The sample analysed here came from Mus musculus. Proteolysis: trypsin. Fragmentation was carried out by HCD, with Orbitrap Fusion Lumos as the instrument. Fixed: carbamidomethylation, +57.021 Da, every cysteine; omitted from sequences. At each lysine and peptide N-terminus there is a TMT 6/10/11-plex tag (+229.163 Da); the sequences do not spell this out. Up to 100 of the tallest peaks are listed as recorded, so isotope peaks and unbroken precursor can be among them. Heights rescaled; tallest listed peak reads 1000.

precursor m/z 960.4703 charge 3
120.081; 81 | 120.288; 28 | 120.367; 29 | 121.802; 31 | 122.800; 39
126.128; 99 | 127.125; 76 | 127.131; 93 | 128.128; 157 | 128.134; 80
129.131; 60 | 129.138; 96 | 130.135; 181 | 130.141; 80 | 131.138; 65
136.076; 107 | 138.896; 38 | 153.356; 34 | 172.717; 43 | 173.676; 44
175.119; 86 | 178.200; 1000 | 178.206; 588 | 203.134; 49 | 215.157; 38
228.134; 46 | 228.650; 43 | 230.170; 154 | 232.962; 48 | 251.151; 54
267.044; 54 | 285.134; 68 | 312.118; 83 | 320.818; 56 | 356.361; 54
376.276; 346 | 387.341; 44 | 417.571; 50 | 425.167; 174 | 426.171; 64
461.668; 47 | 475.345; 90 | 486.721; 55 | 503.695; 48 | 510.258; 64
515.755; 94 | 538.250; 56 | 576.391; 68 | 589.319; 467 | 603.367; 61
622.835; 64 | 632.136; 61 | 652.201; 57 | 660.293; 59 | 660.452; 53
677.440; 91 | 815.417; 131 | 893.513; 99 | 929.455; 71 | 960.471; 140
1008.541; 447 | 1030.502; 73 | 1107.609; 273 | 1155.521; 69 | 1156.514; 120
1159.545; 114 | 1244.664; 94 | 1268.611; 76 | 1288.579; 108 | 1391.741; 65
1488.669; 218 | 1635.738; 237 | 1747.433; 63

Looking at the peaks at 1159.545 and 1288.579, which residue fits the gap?
The gap equals 129.034 and corresponds to glutamate (E), which has a residue mass of 129.043.

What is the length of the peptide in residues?
Length: 21 residues.

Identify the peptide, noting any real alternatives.
PFDPENTEEAEFHVDESTTVK
Est. probability: 99%

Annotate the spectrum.
- imm(F), 120.081
- reporter, 126.128
- reporter, 127.125
- reporter, 127.131
- reporter, 128.128
- reporter, 128.134
- reporter, 129.131
- reporter, 129.138
- reporter, 130.135
- reporter, 130.141
- reporter, 131.138
- intact tag, 230.170
- internal FH, 285.134
- y(1), 376.276
- y(2), 475.345
- y(3), 576.391
- b(3), 589.319
- y(9)++, 622.835
- y(4), 677.440
- b(5), 815.417
- y(6), 893.513
- b(6), 929.455
- precursor+++, 960.471
- y(7), 1008.541
- b(7), 1030.502
- y(8), 1107.609
- b(8), 1159.545
- y(9), 1244.664
- b(9), 1288.579
- y(10), 1391.741
- b(11), 1488.669
- b(12), 1635.738

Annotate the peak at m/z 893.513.
m/z: 893.513 | Ion: y(6) | Description: the last 6 residues (ESTTVK), charge 1+